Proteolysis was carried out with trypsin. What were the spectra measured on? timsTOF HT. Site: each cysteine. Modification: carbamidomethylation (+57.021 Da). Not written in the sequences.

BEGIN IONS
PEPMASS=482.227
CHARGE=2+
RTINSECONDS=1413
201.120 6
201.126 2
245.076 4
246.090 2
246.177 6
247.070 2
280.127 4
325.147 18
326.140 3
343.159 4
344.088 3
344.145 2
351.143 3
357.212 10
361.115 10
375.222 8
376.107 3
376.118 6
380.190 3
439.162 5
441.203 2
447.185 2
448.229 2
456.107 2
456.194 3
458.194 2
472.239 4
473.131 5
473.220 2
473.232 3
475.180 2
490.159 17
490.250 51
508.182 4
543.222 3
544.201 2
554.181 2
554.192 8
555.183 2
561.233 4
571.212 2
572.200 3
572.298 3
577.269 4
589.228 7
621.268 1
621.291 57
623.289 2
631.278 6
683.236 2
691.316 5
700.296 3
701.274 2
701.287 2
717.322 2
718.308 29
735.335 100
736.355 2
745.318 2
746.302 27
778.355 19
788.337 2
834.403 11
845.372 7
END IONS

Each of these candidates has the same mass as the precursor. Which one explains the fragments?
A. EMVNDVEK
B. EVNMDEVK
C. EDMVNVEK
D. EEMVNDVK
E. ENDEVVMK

B

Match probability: 0.99
Peak labels: a2 (201.12), internal-DE (245.08), internal-NM (246.09), y2 (246.18), b3-18 (325.15), b3 (343.16), internal-DEV (344.15), y3-18 (357.21), internal-NMD (361.12), y3 (375.22), internal-MDE (376.12), b4-18 (456.19), y4-18 (472.24), precursor-18^2 (473.22), internal-NMDE (490.16), y4 (490.25), a5 (561.23), b5-18 (571.21), b5-17 (572.20), b5 (589.23), y5 (621.29), y6-18 (717.32), y6-17 (718.31), y6 (735.34), y7 (834.40)